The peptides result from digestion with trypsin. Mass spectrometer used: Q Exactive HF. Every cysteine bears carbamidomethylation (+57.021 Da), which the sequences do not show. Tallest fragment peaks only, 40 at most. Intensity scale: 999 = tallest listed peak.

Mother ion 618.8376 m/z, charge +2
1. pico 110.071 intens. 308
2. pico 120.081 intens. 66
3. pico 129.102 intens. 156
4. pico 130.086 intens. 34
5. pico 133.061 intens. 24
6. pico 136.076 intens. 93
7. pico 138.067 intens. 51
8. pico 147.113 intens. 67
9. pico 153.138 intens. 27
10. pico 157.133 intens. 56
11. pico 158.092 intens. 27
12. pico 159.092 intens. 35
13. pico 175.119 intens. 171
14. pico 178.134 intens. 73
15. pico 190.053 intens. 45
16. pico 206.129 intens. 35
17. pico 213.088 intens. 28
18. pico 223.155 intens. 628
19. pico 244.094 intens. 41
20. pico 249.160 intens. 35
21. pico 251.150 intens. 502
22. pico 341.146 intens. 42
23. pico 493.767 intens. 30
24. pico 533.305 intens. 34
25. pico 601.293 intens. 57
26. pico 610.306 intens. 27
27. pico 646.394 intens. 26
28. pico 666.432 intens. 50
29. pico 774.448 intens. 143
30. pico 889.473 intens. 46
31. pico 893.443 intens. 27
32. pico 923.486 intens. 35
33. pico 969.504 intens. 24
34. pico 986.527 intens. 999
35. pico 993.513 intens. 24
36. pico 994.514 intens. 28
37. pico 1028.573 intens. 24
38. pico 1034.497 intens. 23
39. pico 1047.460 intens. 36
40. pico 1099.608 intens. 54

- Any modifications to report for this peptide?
  The answer is no.

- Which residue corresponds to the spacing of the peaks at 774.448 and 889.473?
  Observed 115.025, residue mass 115.027, matched to aspartate (D).

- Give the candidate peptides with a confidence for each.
  HLPDQLASVTR
Match probability: 0.99

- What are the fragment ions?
  175.119: y1
533.305: y5
646.394: y6
774.448: y7
889.473: y8
986.527: y9
493.767: y9^2
1099.608: y10
251.150: b2
158.092: y1-NH3
969.504: y9-NH3
223.155: a2
213.088: internal PD
244.094: internal DQ
341.146: internal PDQ
110.071: imm H